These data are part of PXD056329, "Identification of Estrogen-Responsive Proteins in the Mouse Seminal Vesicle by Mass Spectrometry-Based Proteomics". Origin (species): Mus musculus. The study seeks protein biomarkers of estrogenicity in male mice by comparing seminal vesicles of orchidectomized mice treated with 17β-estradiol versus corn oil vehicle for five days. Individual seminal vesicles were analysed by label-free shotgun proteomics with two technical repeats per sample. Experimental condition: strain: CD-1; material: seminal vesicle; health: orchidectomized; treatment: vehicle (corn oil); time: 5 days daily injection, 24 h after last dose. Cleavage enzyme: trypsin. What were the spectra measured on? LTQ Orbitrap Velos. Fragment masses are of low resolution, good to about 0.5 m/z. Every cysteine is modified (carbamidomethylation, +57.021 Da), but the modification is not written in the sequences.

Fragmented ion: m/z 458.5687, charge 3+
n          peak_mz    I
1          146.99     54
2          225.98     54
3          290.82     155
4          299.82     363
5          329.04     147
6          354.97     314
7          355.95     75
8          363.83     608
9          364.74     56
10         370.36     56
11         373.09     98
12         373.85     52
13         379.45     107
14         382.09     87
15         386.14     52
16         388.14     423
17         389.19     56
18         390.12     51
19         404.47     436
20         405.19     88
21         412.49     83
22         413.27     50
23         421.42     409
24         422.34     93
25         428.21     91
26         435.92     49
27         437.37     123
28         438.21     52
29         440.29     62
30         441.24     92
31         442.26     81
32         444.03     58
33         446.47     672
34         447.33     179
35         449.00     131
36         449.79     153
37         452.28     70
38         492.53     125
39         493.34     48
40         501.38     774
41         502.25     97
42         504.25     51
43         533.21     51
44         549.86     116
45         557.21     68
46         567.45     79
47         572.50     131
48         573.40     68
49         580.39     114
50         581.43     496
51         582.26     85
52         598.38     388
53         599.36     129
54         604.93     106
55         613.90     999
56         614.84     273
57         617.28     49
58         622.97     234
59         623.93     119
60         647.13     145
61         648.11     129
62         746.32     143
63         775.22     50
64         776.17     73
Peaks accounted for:
146.99  y1
299.82  b5^2
354.97  b3 or b6-H2O^2
363.83  b6^2
446.47  y7^2
549.86  b9^2
598.38  b5
599.36  b5+i
613.90  b10^2
647.13  y5
776.17  y6
Proposed peptides:
- IQLQDEEELEK: 45%
- something unlisted: 55%
Neutral mass: 1372.684 Da